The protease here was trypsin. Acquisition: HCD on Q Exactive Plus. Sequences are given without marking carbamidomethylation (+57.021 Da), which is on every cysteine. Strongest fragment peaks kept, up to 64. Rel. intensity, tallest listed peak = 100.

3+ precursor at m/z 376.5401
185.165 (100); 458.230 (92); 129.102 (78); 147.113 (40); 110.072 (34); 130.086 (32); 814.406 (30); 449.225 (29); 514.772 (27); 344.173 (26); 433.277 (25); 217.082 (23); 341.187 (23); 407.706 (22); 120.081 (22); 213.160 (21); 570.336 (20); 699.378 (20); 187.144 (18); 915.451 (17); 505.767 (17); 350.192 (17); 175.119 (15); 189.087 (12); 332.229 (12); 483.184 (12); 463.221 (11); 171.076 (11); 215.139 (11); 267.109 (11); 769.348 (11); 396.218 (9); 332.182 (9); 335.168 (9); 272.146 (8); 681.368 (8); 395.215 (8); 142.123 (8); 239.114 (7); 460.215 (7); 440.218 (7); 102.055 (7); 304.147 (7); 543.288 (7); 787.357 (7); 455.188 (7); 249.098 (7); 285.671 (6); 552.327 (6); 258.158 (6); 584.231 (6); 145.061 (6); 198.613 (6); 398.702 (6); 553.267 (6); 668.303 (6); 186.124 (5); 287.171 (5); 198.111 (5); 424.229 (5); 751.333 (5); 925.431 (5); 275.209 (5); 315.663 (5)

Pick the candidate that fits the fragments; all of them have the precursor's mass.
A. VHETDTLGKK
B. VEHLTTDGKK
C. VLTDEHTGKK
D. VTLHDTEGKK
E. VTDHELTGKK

VLTDEHTGKK, labeled C. Matched b and y ions per candidate: 5 for A, 7 for B, 14 for C, 7 for D and 6 for E.

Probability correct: 99%
Fragment assignments:
ion	m/z
imm(E)	102.06
imm(H)	110.07
y1-H2O	129.10
y1-NH3	130.09
y1	147.11
a2	185.17
internal-GK	186.12
internal-LT-CO	187.14
internal-TD-CO	189.09
b2	213.16
internal-LT	215.14
internal-TD	217.08
internal-HT	239.11
internal-EH-H2O	249.10
internal-EH	267.11
y2	275.21
y5^2+	285.67
internal-TGK	287.17
y3	332.23
y6-H2O^2+	341.19
y6^2+	350.19
y7^2+	407.71
internal-HTGK	424.23
y4	433.28
y8-H2O^2+	449.23
y8^2+	458.23
internal-TDEH	483.18
y9-H2O^2+	505.77
y9^2+	514.77
y5-H2O	552.33
y5	570.34
y6-H2O	681.37
y6	699.38
y7	814.41
y8	915.45